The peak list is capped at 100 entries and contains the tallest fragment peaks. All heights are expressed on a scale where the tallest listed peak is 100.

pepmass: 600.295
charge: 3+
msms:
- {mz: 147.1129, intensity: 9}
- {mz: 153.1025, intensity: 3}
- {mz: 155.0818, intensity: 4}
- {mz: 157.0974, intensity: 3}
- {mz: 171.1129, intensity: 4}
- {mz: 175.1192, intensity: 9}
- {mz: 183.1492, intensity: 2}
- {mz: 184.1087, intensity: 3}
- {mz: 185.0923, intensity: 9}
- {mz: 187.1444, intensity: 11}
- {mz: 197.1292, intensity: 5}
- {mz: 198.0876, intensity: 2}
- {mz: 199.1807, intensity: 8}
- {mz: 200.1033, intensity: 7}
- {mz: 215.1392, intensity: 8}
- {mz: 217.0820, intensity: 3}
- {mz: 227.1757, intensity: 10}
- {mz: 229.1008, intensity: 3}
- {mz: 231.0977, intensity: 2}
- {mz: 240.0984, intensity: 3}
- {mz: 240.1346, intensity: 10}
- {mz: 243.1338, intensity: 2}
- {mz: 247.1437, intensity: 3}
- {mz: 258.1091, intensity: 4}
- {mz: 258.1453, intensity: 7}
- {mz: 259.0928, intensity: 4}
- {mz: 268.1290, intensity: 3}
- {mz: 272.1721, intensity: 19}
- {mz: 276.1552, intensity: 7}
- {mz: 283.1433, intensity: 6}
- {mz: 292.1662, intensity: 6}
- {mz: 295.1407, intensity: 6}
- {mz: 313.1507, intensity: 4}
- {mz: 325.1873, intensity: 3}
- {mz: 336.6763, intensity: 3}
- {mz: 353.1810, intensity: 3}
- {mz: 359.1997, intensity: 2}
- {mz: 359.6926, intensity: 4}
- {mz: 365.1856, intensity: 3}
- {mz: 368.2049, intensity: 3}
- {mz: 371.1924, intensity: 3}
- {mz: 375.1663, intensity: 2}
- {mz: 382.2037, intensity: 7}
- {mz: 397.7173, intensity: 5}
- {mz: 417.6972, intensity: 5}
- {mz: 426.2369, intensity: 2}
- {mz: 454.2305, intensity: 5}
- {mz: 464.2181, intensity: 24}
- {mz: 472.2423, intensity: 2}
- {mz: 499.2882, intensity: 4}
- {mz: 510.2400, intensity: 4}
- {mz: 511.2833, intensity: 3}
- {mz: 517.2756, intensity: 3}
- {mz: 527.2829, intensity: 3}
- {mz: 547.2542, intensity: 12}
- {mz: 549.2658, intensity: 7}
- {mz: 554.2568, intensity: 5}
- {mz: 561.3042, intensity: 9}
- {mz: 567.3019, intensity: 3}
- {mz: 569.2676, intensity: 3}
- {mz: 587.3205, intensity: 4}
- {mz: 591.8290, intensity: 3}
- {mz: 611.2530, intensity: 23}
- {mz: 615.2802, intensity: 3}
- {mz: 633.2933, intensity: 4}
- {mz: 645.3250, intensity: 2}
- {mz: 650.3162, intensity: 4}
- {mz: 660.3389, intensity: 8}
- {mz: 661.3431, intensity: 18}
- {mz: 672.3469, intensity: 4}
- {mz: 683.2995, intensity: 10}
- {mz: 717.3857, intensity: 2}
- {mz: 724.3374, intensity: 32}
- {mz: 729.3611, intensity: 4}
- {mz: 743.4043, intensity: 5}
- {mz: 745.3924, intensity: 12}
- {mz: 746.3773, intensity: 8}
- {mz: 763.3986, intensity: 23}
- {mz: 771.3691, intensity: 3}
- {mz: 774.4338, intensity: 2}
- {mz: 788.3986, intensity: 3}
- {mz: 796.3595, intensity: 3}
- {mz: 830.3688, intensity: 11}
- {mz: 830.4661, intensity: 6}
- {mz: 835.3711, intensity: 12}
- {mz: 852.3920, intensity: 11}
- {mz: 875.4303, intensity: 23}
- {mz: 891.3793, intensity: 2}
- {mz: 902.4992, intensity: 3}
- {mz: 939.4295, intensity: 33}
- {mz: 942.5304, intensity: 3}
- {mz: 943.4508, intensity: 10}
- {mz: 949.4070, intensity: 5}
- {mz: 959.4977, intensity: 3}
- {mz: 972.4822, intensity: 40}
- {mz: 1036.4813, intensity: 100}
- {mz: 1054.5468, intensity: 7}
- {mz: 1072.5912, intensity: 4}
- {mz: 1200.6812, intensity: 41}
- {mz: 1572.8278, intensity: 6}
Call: YKEQLTPSQLM[Oxidation]GMEK (highly likely, 95%)
PTMs: oxidation on M11
Elemental formula: C77H127N19O26S2
Theoretical neutral mass: 1797.8641 Da
Explained intensity: 59%
Backbone bonds with an ion: 11 of 14
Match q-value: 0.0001
Protein match: Transcription factor A, mitochondrial (Tfam, P40630)
Position in protein: 116-130
Species: Mus musculus
Precursor neutral mass: 1797.863 Da
Order not fixed by the main ion series: Y1-K2, E3-Q4, G12-M13
Peak identities: 1036.48 (y9+), 972.48 (y9-CH4SO+), 939.43 (y8+), 724.34 (y6+), 464.22 (y4+), 763.40 (b6+), 611.25 (y5+), 875.43 (y8-CH4SO+), 835.37 (y7-NH3+), 745.39 (b6-H2O+), 547.25 (y5-CH4SO+), 187.14 (internal LT-CO), 852.39 (y7+), 147.11 (y1+), 185.09 (internal PS), 215.14 (internal LT), 746.38 (b6-NH3+), 660.34 (y6-CH4SO+), 276.16 (y2+), 382.20 (b6++), 549.27 (b4+), 258.15 (y2-H2O+), 292.17 (b2+), 295.14 (internal PSQ-H2O), 417.70 (y7-H2O++), 197.13 (internal LT-H2O), 499.29 (internal KEQL), 258.11 (internal EQ), 313.15 (internal PSQ), 371.19 (internal EQL), 569.27 (y10++), 240.10 (internal EQ-H2O), 353.18 (internal EQL-H2O), 157.10 (internal PS-CO), 788.40 (y7-CH4SO+), 645.33 (b5-NH3+), 472.24 (internal EQLT), 426.24 (internal PSQL)

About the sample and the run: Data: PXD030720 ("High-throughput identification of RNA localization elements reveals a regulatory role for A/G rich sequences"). The sample material stems from Mus musculus. Conditions of this sample: material: RNA pull-down eluate from differentiated neuronal cell lysate; extract: desthiobiotinylated RNA affinity purification. Digestion: trypsin. Instrument for these spectra: Q Exactive HF. Processing: isotope clusters collapsed and converted to charge 1; other peaks left as measured.